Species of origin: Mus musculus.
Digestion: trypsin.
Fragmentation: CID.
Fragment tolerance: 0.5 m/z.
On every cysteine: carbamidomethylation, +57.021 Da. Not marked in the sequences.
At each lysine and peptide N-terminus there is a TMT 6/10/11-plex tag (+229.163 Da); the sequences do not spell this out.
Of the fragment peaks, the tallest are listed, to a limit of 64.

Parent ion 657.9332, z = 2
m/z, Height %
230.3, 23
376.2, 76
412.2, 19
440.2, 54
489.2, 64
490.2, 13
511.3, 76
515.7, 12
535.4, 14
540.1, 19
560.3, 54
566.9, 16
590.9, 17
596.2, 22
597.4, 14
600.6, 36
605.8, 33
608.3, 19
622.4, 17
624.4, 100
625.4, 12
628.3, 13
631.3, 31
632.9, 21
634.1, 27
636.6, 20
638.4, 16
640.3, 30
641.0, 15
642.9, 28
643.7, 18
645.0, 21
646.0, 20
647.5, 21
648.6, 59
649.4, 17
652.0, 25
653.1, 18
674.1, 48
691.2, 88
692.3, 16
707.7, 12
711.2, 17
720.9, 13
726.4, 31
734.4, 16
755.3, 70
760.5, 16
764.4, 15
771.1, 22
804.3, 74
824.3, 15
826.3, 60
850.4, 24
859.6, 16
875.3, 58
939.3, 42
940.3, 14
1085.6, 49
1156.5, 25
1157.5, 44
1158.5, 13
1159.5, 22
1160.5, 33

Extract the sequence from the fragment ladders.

Since the precursor at m/z 657.9332 has charge 2+, its neutral mass is 1313.852 Da.

With water plus a proton (19.018) as the starting point, the y ladder from the C-terminus reads:
y1 376.2: +357.2 = K(+229.16)
y2 489.2: +113.0 = L/I
y3 560.3: +71.1 = A
y4 691.2: +130.9 = M
y5 804.3: +113.1 = L/I
y6 875.3: +71.0 = A
End of the y ladder to MH+: 439.6 = perhaps L/I + P, after taking off the terminal +229.16 (order unknown)

We read the b series from the N-terminus, starting from a proton (1.007):
b2 440.2: +439.2 = perhaps L/I + P, after taking off the terminal +229.16 (order unknown)
b3 511.3: +71.1 = A
b4 624.4: +113.1 = L/I
b5 755.3: +130.9 = M
b6 826.3: +71.0 = A
b7 939.3: +113.0 = L/I
The whole peptide (MH+ - H2O) lies 357.5 above the last b ion, matching K(+229.16)

These singly charged ions give only part of the sequence: {439.2}ALMALK. L stands for leucine or isoleucine, which have the same mass.

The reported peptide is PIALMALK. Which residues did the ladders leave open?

439.2 Da is [TMT6plex]-PI, whose residues add up to 439.300.
Total: 1313.851 Da calculated, 1313.852 Da from the precursor.

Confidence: 99%
Peak annotations:
  376.2 y(1)
  412.2 a(2)
  440.2 b(2)
  489.2 y(2)
  490.2 y(2) isotope
  511.3 b(3)
  560.3 y(3)
  624.4 b(4)
  625.4 b(4) isotope
  648.6 precursor-H2O^2+
  691.2 y(4)
  692.3 y(4) isotope
  755.3 b(5)
  804.3 y(5)
  826.3 b(6)
  875.3 y(6)
  939.3 b(7)
  940.3 b(7) isotope